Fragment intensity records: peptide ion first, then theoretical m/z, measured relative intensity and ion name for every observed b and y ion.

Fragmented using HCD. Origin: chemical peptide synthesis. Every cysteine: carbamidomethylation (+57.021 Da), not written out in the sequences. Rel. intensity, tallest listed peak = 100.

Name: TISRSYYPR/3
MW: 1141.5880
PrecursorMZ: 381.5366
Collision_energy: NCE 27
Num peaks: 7
175.119 2 y1
215.139 2 b2
272.172 4 y2
435.235 2 y3
464.735 100 y7^2
521.277 22 y8^2
685.330 3 y5

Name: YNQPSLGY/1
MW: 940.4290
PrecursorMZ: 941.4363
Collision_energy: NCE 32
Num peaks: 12
182.081 7 y1
239.103 11 y2
278.114 18 b2
352.187 17 y3
406.172 11 b3
439.219 7 y4
503.225 4 b4
536.271 100 y5
590.257 5 b5
664.330 3 y6
703.341 9 b6
760.362 5 b7

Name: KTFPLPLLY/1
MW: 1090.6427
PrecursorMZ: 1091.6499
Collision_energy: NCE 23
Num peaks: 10
377.218 2 b3
505.302 25 y4
587.355 83 b5
618.386 2 y5
684.408 3 b6
715.439 68 y6
797.492 37 b7
862.507 25 y7
910.576 100 b8
963.555 15 y8

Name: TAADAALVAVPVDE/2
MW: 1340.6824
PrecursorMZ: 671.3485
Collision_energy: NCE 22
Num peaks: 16
148.060 4 y1
173.092 1 b2
263.087 25 y2
359.156 1 b4
430.193 1 b5
459.209 100 y4
501.230 5 b6
558.277 29 y5
614.314 19 b7
629.314 8 y6
713.383 14 b8
728.383 7 y7
784.420 22 b9
841.467 2 y8
883.488 20 b10
980.541 2 b11

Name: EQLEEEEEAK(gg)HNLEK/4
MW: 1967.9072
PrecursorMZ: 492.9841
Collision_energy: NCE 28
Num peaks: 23
147.113 18 y1
258.108 19 b2
276.155 10 y2
320.674 5 y5^2
361.524 3 y8^3
371.193 8 b3
389.239 4 y3
441.743 13 y6^2
447.553 3 y10^3
477.262 46 y7^2
500.235 9 b4
503.282 13 y4
533.581 8 y12^3
541.783 56 y8^2
565.260 15 b13^3
571.276 35 y13^3
606.304 75 y9^2
629.278 10 b5
640.341 25 y5
670.826 63 y10^2
735.347 100 y11^2
799.868 53 y12^2
953.516 6 y7

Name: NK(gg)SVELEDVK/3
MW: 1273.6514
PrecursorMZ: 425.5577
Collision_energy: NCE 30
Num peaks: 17
147.113 68 y1
179.098 2 b2^2
222.614 6 b3^2
246.181 100 y2
302.171 7 y5^2
336.669 3 b5^2
357.188 68 b2
361.208 40 y3
444.220 46 b3
490.251 74 y4
543.289 20 b4
580.812 4 y9^2
603.335 84 y5
672.331 26 b5
732.377 88 y6
831.446 12 y7
918.478 16 y8

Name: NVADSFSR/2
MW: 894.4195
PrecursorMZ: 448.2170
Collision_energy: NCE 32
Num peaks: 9
175.119 6 y1
214.119 16 b2
262.151 3 y2
285.156 3 b3
409.219 4 y3
496.251 39 y4
611.278 23 y5
682.315 100 y6
781.384 3 y7

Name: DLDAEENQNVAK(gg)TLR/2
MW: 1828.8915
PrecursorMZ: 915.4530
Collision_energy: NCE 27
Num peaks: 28
175.119 23 y1
229.118 22 b2
288.203 20 y2
344.145 70 b3
389.251 76 y3
415.182 39 b4
544.225 26 b5
579.323 4 y9^2
631.389 43 y4
643.844 8 y10^2
673.268 22 b6
702.426 100 y5
708.365 15 y11^2
743.884 20 y12^2
787.310 9 b7
801.494 23 y6
857.940 4 y14^2
1029.412 10 b9
1043.596 51 y8
1128.480 18 b10
1157.639 80 y9
1199.517 6 b11
1286.681 73 y10
1415.724 33 y11
1441.655 9 b12
1486.761 9 y12
1542.703 2 b13
1601.788 5 y13

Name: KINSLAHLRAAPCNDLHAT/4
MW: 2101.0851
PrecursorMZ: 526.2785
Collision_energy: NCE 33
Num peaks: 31
120.066 47 y1
191.103 20 y2
242.186 6 b2
328.162 35 y3
345.214 6 b9^3
368.893 8 b10^3
382.724 6 b7^2
392.572 33 b11^3
424.923 16 b12^3
441.246 31 y4
443.261 14 b4
464.203 16 y8^2
478.266 14 b13^3
492.577 14 y13^3
516.281 12 b14^3
552.835 12 b10^2
554.623 96 b15^3
556.273 18 y5
556.345 12 b5
588.354 100 b11^2
627.382 16 b6
636.880 10 b12^2
638.004 10 b17^3
658.671 18 y18^3
669.833 16 y12^2
670.315 41 y6
716.896 16 b13^2
738.362 22 y13^2
773.881 20 y14^2
831.431 78 b15^2
887.973 10 b16^2

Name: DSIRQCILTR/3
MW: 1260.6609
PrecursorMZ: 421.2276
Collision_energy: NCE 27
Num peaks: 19
175.119 13 y1
195.129 3 y3^2
203.066 14 b2
236.629 2 b4^2
276.167 23 y2
300.659 3 b5^2
331.686 2 y5^2
380.674 9 b6^2
389.251 100 y3
472.251 6 b4
473.766 57 y7^2
502.335 20 y4
530.308 92 y8^2
573.824 18 y9^2
600.310 8 b5
662.365 6 y5
760.341 16 b6
790.424 3 y6
873.425 2 b7